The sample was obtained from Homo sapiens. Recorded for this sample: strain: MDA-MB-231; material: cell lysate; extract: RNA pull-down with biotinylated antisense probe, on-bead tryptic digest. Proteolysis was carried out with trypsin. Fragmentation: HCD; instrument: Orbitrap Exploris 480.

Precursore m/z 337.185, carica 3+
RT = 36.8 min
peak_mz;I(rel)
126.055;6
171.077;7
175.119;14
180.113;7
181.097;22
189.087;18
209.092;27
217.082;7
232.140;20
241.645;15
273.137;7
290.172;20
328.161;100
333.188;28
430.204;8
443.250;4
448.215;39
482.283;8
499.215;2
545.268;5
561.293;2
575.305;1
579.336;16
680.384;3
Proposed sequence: SEITPHAVR - very high
Chemical formula: C43H72N14O14
Calculated monoisotopic mass: 1008.5352 Da
Backbone bonds with an ion: 5 of 8
Taxon: Homo sapiens
Specificity: one end was not made by the enzyme
Order not fixed by the main ion series: S1-E2, H6-V8
Fragment assignments: 175.119 y1 | 482.283 y4 | 241.645 y4++ | 579.336 y5 | 290.172 y5++ | 680.384 y6 | 217.082 b2 | 189.087 a2